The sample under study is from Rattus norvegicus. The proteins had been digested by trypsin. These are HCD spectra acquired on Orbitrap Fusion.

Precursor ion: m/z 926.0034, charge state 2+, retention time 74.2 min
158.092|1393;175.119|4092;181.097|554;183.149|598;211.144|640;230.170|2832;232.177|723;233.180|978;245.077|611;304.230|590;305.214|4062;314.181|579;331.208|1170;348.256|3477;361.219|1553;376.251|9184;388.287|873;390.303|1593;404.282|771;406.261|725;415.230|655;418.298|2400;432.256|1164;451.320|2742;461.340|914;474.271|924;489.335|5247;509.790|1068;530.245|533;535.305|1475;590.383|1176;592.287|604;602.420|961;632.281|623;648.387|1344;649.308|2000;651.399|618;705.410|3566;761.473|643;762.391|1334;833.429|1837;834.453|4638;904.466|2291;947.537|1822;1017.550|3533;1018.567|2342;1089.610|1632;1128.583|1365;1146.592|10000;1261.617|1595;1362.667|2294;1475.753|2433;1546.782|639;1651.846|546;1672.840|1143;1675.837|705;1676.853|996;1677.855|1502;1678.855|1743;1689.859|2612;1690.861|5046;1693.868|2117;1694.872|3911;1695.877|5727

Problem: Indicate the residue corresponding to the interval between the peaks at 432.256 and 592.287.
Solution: Between the peaks lies a gap of 160.031, matching cysteine (C) with carbamidomethylation, for which the residue mass is 160.031.

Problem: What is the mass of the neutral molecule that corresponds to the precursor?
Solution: By the relation M = (m/z − 1.00728) × 2, M is 1849.992 Da.

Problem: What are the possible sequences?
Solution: [+304.2071]-ALTDELAALGC[+57.0215]TGVR
Estimated confidence: very high, 99%

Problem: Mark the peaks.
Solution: 175.12: y1, 331.21: y3, 432.26: y4, 592.29: y5, 649.31: y6, 762.39: y7, 833.43: y8, 904.47: y9, 1017.55: y10, 1146.59: y11, 1261.62: y12, 1362.67: y13, 1475.75: y14, 376.25: b1, 489.34: b2, 590.38: b3, 705.41: b4, 834.45: b5, 947.54: b6, 1018.57: b7, 1089.61: b8, 158.09: y1-17, 314.18: y3-17, 415.23: y4-17, 632.28: y6-17, 1128.58: y11-18, 348.26: a1, 461.34: a2, 245.08: int DE, 305.21: whole tag

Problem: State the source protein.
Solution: Estradiol 17-beta-dehydrogenase 11 (Hsd17b11, Q6AYS8), residues 198 to 212.

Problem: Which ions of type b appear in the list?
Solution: b1, b2, b3, b4, b5, b6, b7 and b8.